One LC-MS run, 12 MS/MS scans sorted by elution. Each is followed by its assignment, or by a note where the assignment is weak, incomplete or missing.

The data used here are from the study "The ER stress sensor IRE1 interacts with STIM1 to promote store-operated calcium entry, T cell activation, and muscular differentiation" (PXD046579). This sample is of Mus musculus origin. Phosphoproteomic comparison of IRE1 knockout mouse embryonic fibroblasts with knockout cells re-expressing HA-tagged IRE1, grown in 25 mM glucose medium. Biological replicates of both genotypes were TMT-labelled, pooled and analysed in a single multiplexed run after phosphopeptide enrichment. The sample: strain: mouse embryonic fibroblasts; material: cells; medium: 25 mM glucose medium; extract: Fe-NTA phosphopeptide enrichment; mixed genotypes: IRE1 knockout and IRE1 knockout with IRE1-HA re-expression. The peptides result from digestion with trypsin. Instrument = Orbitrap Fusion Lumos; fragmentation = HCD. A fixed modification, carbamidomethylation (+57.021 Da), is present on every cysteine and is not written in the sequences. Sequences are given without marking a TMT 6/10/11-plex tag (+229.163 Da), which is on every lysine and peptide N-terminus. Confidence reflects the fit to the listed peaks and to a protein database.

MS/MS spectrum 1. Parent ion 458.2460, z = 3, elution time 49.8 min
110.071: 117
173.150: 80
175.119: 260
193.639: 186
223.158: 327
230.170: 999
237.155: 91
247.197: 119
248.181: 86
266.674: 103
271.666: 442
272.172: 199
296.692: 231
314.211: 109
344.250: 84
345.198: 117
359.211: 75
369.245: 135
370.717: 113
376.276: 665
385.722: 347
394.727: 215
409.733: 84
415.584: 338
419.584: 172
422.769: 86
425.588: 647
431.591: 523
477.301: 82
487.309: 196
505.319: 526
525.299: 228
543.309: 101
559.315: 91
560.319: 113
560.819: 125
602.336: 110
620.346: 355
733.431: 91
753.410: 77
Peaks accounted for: 376.28 (y1 +K); 505.32 (y2 +E); 620.35 (y3 +D); 733.43 (y4 +L); 193.64 (b1^2 +R); 237.16 (b2^2 +S); 487.31 (y2-18); 602.34 (y3-18); 271.67 (b3-98^2); 385.72 (b5-98^2); 425.59 (parent-98^3); 230.17 (cleaved tag)
Peptide call: RSS[+79.9663]LDEK (95%) or RS[+79.9663]SLDEK (5%)
Too few site-determining ions to place the modification firmly.

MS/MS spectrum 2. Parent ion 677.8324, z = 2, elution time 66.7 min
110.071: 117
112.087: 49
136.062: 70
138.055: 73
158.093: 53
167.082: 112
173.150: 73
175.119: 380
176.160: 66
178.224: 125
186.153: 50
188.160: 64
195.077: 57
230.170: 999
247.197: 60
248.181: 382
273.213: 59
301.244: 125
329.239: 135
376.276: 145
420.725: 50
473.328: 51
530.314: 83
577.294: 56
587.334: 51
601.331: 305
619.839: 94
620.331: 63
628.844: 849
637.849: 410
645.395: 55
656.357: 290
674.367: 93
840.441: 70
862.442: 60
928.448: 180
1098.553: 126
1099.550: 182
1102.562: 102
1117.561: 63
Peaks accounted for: 175.12 (y1 +R); 601.33 (y5); 329.24 (b1 +V); 530.31 (b3 +SN); 587.33 (b4 +G); 158.09 (y1-17); 928.45 (y9-98); 656.36 (b5-98); 840.44 (b7-98); 301.24 (a1); 628.84 (parent-98^2); 112.09 (R-17 immonium); 230.17 (cleaved tag)
Peptide call: VSNGS[+79.9663]PSLER (90%) or VSNGSPS[+79.9663]LER (5%)
Too few site-determining ions to place the modification firmly.

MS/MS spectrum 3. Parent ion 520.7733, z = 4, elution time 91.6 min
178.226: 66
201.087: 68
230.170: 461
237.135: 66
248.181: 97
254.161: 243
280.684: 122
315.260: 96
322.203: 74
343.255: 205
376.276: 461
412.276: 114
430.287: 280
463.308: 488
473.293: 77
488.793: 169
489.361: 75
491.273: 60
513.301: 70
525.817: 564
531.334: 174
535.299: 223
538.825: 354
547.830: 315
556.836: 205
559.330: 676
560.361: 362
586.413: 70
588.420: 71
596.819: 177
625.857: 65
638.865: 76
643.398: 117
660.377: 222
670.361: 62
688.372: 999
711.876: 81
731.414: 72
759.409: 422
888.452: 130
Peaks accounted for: 376.28 (y1 +K); 463.31 (y2 +S); 560.36 (y3 +P); 280.68 (y3^2); 596.82 (y8^2); 343.26 (b1 +L); 430.29 (b2 +S); 559.33 (b3 +E); 688.37 (b4 +E); 759.41 (b5 +A); 888.45 (b6 +E); 670.36 (b10^2); 643.40 (y4-98); 322.20 (y4-98^2); 547.83 (y8-98^2); 412.28 (b2-18); 711.88 (b11-98^2); 315.26 (a1); 531.33 (a3); 660.38 (a4); 731.41 (a5); 201.09 (internal EA); 254.16 (internal PR); 230.17 (cleaved tag)
Peptide call: LSEEAEPRPTT[+79.9663]PSK (95%)

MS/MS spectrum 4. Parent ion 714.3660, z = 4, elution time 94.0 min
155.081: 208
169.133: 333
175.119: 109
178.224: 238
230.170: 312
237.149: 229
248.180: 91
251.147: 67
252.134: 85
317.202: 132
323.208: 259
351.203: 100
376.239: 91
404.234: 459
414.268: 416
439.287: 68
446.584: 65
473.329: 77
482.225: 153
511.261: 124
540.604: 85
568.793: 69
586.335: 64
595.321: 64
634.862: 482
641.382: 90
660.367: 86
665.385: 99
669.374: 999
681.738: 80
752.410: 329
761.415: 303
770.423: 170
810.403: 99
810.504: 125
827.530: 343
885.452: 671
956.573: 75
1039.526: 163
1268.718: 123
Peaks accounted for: 175.12 (y1 +R); 827.53 (y5); 414.27 (y5^2); 956.57 (y6 +E); 586.34 (y8^2 +SQ); 1268.72 (y9 +P); 634.86 (y9^2); 810.40 (y12^2 +PSS[+79.9663]); 540.60 (y12^3); 317.20 (b1 +S); 404.23 (b2 +S); 669.37 (b5 +PPA); 770.42 (b6 +T); 885.45 (b7 +D); 1039.53 (b9 +PG); 810.50 (y5-17); 761.42 (y12-98^2); 752.41 (b6-18); 376.24 (a2); 641.38 (a5); 155.08 (internal PG); 252.13 (internal PGP); 351.20 (internal PGPV); 482.23 (internal PPATD); 230.17 (cleaved tag)
Peptide call: SSPPATDPGPVPSS[+79.9663]PSQEPPTKR (80%) or SSPPATDPGPVPS[+79.9663]SPSQEPPTKR (15%)
Too few site-determining ions to place the modification firmly.

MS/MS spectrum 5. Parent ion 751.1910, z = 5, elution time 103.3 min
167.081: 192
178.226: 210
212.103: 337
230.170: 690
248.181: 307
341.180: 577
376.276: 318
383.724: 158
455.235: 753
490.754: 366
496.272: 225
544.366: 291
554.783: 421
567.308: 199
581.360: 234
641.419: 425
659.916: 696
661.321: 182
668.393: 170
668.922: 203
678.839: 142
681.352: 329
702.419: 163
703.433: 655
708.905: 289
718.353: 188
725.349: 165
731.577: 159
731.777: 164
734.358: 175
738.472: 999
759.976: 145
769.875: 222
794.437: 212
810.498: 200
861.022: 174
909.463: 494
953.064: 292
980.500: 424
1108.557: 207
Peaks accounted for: 376.28 (y1 +K); 544.37 (y3 +PA); 641.42 (y4 +P); 738.47 (y5 +P); 708.91 (y9^2); 496.27 (b2 +EH); 567.31 (b3 +A); 681.35 (b4 +N); 341.18 (b4^2); 794.44 (b5 +I); 909.46 (b6 +D); 455.24 (b6^2); 980.50 (b7 +A); 490.75 (b7^2); 1108.56 (b8 +Q); 554.78 (b8^2); 734.36 (b12^2); 769.88 (b13^2 +A); 659.92 (y9-98^2); 703.43 (y10-98^2); 759.98 (y11-98^2); 810.50 (y12-98^2); 861.02 (y13-98^2); 953.06 (y15-98^2); 661.32 (b11-18^2); 725.35 (b12-18^2); 212.10 (internal PN); 230.17 (cleaved tag)
Peptide call: EHANIDAQSGSQAPNPSTTISPGKS[+79.9663]PPPAK (95%)

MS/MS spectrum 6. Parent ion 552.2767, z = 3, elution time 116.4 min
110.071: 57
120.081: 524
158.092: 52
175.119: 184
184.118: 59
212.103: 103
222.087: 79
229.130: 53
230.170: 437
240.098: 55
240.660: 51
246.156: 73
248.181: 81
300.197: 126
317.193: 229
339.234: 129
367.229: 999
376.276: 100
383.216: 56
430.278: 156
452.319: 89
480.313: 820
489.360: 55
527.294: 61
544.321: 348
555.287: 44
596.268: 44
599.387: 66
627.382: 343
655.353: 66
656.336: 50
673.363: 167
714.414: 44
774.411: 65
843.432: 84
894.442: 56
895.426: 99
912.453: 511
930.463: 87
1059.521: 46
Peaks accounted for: 175.12 (y1 +R); 246.16 (y2 +A); 317.19 (y3 +A); 430.28 (y4 +L); 544.32 (y5 +N); 673.36 (y6 +E); 774.41 (y7 +T); 367.23 (b1 +H); 184.12 (b1^2); 480.31 (b2 +L); 240.66 (b2^2); 627.38 (b3 +F); 714.41 (b4 +S); 158.09 (y1-17); 229.13 (y2-17); 527.29 (y5-17); 655.35 (y6-18); 656.34 (y6-17); 843.43 (y8-98); 930.46 (y9-98); 339.23 (a1); 452.32 (a2); 599.39 (a3); 110.07 (H immonium); 120.08 (F immonium); 230.17 (cleaved tag)
Peptide call: HLFSS[+79.9663]TENLAAR (95%)

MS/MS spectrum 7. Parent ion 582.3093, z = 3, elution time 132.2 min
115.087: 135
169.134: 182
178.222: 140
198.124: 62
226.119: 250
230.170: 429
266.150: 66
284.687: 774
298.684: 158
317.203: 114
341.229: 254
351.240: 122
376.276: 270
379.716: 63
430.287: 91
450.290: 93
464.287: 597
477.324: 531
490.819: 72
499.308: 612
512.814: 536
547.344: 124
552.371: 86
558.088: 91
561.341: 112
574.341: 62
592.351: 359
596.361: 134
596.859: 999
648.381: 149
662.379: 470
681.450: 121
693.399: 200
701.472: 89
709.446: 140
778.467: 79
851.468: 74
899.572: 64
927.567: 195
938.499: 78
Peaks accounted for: 376.28 (y1 +K); 477.32 (y2 +T); 592.35 (y3 +D); 693.40 (y4 +T); 851.47 (y6 +GT); 938.50 (y7 +S); 317.20 (b1 +S); 430.29 (b2 +L); 574.34 (y3-18); 499.31 (b3-98); 596.36 (b4-98); 709.45 (b5-98); 230.17 (cleaved tag)
Peptide call: SLS[+79.9663]PLSGTTDTK (99%)

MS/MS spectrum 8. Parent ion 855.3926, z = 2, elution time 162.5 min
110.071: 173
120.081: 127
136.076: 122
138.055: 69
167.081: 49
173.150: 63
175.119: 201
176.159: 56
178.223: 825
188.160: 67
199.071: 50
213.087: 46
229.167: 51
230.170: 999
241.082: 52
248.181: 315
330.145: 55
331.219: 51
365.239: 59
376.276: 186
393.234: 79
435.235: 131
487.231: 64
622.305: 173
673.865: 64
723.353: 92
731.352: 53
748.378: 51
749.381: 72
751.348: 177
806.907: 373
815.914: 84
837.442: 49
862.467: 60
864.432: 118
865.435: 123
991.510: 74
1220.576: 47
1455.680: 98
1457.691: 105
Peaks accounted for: 175.12 (y1 +R); 435.24 (y3 +PY); 393.23 (b1 +Y); 622.31 (b4 +GGD); 751.35 (b5 +E); 864.43 (b6 +I); 748.38 (y6-98); 365.24 (a1); 723.35 (a5); 120.08 (F immonium); 136.08 (Y immonium); 230.17 (cleaved tag); 865.44 (b6 isotope)
Peptide call: YGGDEIPFS[+79.9663]PYR (99%)

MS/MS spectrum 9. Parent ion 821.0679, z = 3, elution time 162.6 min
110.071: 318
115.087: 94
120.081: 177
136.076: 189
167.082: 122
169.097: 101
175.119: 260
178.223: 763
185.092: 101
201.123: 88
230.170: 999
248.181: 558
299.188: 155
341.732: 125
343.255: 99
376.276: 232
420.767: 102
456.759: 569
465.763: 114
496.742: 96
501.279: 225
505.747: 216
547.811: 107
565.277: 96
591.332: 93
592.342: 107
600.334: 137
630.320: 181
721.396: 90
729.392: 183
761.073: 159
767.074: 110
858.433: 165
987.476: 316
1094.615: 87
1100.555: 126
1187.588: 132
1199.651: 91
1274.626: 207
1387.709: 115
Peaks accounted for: 175.12 (y1 +R); 565.28 (y5); 505.75 (b7^2); 501.28 (y5-64); 630.32 (y6-64); 729.39 (y7-64); 858.43 (y8-64); 987.48 (y9-64); 1100.56 (y10-64); 1187.59 (y11-64); 1274.63 (y12-64); 1387.71 (y13-64); 299.19 (b4-98^2); 456.76 (b7-98^2); 496.74 (b7-18^2); 1199.65 (b10-98); 600.33 (b10-98^2); 721.40 (b12-98^2); 230.17 (cleaved tag)
Peptide call: ARAS[+79.9663]LSDLSSLEEVEGM[+15.9949]SVR (80%) or ARASLS[+79.9663]DLSSLEEVEGM[+15.9949]SVR (10%)
Too few site-determining ions to place the modification firmly.

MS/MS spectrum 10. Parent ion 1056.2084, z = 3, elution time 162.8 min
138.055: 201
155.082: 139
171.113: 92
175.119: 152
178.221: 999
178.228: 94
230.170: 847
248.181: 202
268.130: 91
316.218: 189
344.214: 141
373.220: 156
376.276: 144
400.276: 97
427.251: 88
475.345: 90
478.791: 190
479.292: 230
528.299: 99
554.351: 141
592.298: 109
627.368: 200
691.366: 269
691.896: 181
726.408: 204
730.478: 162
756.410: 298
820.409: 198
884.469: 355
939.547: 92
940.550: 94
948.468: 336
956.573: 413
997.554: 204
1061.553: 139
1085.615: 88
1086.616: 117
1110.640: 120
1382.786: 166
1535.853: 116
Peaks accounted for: 175.12 (y1 +R); 373.22 (y3 +PT); 730.48 (y4 +K); 956.57 (y6 +PE); 478.79 (y6^2); 1085.62 (y7 +E); 1382.79 (y10 +PTV); 691.90 (y10^2); 344.21 (b1 +N); 592.30 (b3 +M[+15.9949]T); 691.37 (b4 +V); 820.41 (b5 +E); 948.47 (b6 +Q); 1061.55 (b7 +L); 939.55 (y6-17); 726.41 (y11-98^2); 427.25 (b2-64); 528.30 (b3-64); 627.37 (b4-64); 756.41 (b5-64); 884.47 (b6-64); 997.55 (b7-64); 1110.64 (b8-64); 316.22 (a1); 230.17 (cleaved tag); 479.29 (y6^2 isotope); 940.55 (y6-17 isotope); 1086.62 (y7 isotope)
Peptide call: NM[+15.9949]TVEQLLTGSPTS[+79.9663]PTVEPEKPTR (90%) or NM[+15.9949]TVEQLLTGS[+79.9663]PTSPTVEPEKPTR (5%)
Too few site-determining ions to place the modification firmly.

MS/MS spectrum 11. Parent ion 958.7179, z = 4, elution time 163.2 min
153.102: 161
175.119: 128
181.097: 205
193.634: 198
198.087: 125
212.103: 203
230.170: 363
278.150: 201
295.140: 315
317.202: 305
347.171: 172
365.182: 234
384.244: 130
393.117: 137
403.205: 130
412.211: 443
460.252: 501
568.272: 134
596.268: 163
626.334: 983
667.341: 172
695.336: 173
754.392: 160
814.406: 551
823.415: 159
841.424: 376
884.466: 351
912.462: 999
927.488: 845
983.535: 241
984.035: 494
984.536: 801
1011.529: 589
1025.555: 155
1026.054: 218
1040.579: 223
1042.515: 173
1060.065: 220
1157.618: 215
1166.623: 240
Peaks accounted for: 175.12 (y1 +R); 460.25 (y4 +PTS); 814.41 (y7 +PQE); 927.49 (y8 +L); 1042.52 (y9 +D); 984.04 (y15^2); 317.20 (b1 +S); 626.33 (b4 +PPD); 754.39 (b5 +Q); 841.42 (b6 +S); 912.46 (b7 +A); 1011.53 (b8 +V); 1025.56 (y16-98^2); 823.42 (b6-18); 884.47 (a7); 983.54 (a8); 212.10 (internal PN); 393.12 (internal PNT[+79.9663]); 596.27 (internal PPDQSA); 230.17 (cleaved tag); 984.54 (y15^2 isotope); 1026.05 (y16-98^2 isotope)
Peptide call: SPPDQSAVPNT[+79.9663]PPST[+79.9663]PVKLEEDLPQEPTSR (65%) or SPPDQSAVPNTPPS[+79.9663]T[+79.9663]PVKLEEDLPQEPTSR (20%) or SPPDQSAVPNT[+79.9663]PPS[+79.9663]TPVKLEEDLPQEPTSR (5%)
Too few site-determining ions to place the modification firmly.

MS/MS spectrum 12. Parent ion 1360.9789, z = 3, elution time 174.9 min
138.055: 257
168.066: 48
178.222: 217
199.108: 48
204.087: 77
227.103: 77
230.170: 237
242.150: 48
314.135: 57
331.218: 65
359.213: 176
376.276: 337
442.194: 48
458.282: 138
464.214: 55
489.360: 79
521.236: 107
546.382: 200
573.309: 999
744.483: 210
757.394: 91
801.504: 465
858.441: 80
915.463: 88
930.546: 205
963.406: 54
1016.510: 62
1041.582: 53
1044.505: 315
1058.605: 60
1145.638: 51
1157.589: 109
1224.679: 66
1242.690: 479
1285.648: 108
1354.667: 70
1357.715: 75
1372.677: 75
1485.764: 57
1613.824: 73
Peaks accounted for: 376.28 (y1 +K); 489.36 (y2 +L); 546.38 (y3 +G); 744.48 (y5 +PT); 801.50 (y6 +G); 930.55 (y7 +E); 1058.61 (y8 +Q); 1145.64 (y9 +S); 1242.69 (y10 +P); 1357.72 (y11 +D); 359.21 (b1 +E); 458.28 (b2 +V); 573.31 (b3 +D); 757.39 (b5 +PS); 858.44 (b6 +T); 915.46 (b7 +G); 1044.51 (b8 +E); 1157.59 (b9 +L); 1285.65 (b10 +Q); 1372.68 (b11 +S); 1485.76 (b12 +L); 1613.82 (b13 +Q); 1041.58 (y8-17); 1224.68 (y10-18); 1354.67 (b11-18); 331.22 (a1); 1016.51 (a8); 199.11 (internal PT); 227.10 (internal PE); 242.15 (internal LQ); 314.14 (internal PES); 442.19 (internal PSQE); 230.17 (cleaved tag)
Peptide call: EVDPSTGELQSLQM[+15.9949]PESEGPS[+79.9663]SLDPSQEGPTGLK (35%) or EVDPSTGELQSLQM[+15.9949]PES[+79.9663]EGPSSLDPSQEGPTGLK (35%) or EVDPSTGELQSLQM[+15.9949]PESEGPSS[+79.9663]LDPSQEGPTGLK (30%)
Too few site-determining ions to place the modification firmly.